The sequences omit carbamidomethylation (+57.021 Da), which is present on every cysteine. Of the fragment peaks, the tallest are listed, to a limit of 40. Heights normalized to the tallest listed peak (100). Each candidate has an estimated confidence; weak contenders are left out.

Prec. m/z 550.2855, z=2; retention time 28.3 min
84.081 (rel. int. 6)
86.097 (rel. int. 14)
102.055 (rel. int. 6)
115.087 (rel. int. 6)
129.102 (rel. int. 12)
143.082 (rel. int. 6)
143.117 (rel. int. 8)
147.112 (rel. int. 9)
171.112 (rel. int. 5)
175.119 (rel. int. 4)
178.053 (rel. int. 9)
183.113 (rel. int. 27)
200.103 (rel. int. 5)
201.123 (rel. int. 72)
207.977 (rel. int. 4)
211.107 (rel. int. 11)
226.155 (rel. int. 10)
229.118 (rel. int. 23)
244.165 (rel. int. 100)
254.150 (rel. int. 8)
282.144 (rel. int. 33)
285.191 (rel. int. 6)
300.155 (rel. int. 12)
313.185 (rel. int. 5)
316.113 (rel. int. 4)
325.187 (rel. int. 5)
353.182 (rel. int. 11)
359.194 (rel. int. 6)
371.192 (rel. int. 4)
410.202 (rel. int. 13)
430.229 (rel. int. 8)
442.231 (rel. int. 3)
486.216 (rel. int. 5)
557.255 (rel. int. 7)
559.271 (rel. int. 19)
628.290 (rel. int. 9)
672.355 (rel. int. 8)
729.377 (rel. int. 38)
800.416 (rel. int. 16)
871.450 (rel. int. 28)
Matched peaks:
147.112 y1 +K
244.165 y2 +P
359.194 y3 +D
430.229 y4 +A
559.271 y5 +E
672.355 y6 +I
729.377 y7 +G
800.416 y8 +A
871.450 y9 +A
229.118 b2 +EV
300.155 b3 +A
371.192 b4 +A
129.102 y1-H2O
226.155 y2-H2O
211.107 b2-H2O
282.144 b3-H2O
353.182 b4-H2O
410.202 b5-H2O
102.055 a1
201.123 a2
115.087 AA-CO internal
143.082 AA internal
143.117 VA-CO internal
171.112 VA internal
200.103 AAG internal
313.185 AAGI internal
316.113 EAD internal
84.081 imm(K-NH3)
86.097 imm(L/I)
Matches:
1. EVAAGIEADPK: 0.99
Modifications: none; Calculated mass: 1098.5557 Da; Bonds covered: 9 of 10; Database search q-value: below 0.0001; Residues the ladder does not order: E1-V2

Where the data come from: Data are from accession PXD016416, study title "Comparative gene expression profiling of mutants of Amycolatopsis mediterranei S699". Source species: Amycolatopsis mediterranei S699. The sample: material: cells. Enzymatic digestion was performed using trypsin. Spectra were acquired on Q Exactive.